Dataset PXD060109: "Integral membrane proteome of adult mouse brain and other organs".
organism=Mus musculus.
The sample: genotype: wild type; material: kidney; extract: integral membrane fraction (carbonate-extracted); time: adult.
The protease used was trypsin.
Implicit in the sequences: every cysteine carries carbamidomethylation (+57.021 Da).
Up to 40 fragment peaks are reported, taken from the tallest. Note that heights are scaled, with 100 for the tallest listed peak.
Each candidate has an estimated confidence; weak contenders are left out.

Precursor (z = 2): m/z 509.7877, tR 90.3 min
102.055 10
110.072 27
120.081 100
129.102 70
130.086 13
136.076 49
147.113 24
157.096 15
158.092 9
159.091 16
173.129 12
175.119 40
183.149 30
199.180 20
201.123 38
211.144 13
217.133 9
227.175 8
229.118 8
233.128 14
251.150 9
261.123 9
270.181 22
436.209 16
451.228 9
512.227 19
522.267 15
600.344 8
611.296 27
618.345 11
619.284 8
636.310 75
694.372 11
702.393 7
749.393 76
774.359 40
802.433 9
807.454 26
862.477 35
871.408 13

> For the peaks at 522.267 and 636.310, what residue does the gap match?
The difference is 114.043, which corresponds to asparagine (N), residue mass 114.043.

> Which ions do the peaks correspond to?
120.081,imm(F)
749.393,y(6)
636.310,y(5)
129.102,a(2)
175.119,y(1)
862.477,y(7)
270.181,b(3)
199.180,int IL-CO
522.267,y(4)
157.096,b(2)
102.055,imm(E)
158.092,y(1)-NH3
451.228,y(3)
227.175,int IL
619.284,y(5)-NH3

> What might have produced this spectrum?
GVILNAFER - 0.99

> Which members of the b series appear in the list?
b2 and b3.